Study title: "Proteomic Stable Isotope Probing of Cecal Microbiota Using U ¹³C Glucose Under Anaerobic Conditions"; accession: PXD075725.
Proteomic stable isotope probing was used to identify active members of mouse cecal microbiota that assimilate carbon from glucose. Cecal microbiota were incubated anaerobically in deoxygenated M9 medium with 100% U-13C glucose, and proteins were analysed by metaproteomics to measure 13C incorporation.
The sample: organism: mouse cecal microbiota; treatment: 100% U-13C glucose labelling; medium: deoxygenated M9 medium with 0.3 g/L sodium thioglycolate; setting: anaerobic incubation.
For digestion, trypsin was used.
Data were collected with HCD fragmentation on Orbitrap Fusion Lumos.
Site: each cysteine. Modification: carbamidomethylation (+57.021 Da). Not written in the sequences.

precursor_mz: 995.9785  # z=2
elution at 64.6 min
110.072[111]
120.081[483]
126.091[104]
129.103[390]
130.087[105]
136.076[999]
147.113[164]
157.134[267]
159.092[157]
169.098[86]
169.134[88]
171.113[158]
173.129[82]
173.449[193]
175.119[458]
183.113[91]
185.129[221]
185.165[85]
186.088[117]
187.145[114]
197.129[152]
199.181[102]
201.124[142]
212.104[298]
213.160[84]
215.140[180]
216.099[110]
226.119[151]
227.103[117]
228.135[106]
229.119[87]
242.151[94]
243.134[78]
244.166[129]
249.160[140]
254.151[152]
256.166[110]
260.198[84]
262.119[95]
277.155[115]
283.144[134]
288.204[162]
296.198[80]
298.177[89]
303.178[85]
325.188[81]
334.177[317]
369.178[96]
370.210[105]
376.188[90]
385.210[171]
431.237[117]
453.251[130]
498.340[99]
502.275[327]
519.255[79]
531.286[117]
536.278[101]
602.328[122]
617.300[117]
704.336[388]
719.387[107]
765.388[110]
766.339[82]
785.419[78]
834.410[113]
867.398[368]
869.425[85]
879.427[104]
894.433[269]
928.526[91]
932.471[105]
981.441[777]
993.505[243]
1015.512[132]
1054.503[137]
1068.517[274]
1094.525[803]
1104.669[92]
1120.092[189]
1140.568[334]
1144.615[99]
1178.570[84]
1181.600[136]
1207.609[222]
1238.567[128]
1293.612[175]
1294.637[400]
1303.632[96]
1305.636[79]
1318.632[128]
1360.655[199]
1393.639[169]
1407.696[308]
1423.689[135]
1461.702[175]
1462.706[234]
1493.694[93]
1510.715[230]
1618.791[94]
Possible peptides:
* IGYFSESLLNYSDAQQR (0.99)
PTMs: none; Calculated monoisotopic mass: 1989.9432 Da; Error: -0.4 ppm; Intensity explained: 38%; Bonds covered: 15 of 16; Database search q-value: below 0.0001; Neutral mass: 1989.942 Da; Order taken from the database: I1-G2
Fragment annotation: 175.119 [y_1], 303.178 [y_2], 431.237 [y_3], 502.275 [y_4], 617.300 [y_5], 704.336 [y_6], 867.398 [y_7], 981.441 [y_8], 1094.525 [y_9], 1207.609 [y_10], 1294.637 [y_11], 1423.689 [y_12], 1510.715 [y_13], 171.113 [b_2], 334.177 [b_3], 1493.694 [y_13-17], 766.339 [b_7-18], 879.427 [b_8-18], 120.081 [F immonium], 136.076 [Y immonium]
Likely interfering peptide: LTTSGATGYFVEYAGEAVR, charge 2, m/z 996.49; its peaks: 215.140 [b_2], 531.286 [y_5], 602.328 [y_6], 765.388 [y_7], 894.433 [y_8], 993.505 [y_9], 1140.568 [y_10], 1303.632 [y_11], 1360.655 [y_12], 1461.702 [b_14]